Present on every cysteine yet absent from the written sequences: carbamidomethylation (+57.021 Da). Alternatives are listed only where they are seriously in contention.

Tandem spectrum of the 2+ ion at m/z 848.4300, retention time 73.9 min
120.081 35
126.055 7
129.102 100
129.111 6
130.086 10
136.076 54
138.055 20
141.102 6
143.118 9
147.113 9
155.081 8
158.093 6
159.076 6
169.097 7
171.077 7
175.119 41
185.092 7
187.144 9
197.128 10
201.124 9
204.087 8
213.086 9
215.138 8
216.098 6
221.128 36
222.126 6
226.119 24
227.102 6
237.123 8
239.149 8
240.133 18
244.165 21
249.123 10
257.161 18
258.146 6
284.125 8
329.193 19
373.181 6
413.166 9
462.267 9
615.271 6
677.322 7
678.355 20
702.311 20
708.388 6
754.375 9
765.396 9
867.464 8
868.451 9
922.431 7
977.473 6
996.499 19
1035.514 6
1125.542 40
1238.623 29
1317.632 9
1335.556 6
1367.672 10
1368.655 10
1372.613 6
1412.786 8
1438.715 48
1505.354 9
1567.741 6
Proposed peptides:
- KQAELEEIYESSIR selected as M+1	high, 90%
Mods: none
Calculated monoisotopic mass: 1693.8523 Da
Bonds covered: 9 of 13
Source protein: Adhesion G protein-coupled receptor E5 (ADGRE5, P48960)
Location: 422-435
Order taken from the database: K1-Q2, Y9-E10, S11-I13
Peak annotations:
136.076  imm(Y)
1438.715  y12
175.119  y1
1125.542  y9
1238.623  y10
996.499  y8
240.133  b2-NH3
257.161  b2
1367.672  y11
754.375  y6
462.267  y4
867.464  y7
239.149  b2-H2O
158.093  y1-NH3

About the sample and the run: The specimen is from Homo sapiens. The sample: material: lymph node metastasis tissue; clinical group: metastatic melanoma; extract: tryptic peptides, SCX fractionated; method: nano-LC C18, Q Exactive top10 DDA; fraction: SCX fraction 100 mM KCl. Peptides were produced with trypsin as the protease. Acquired with HCD fragmentation.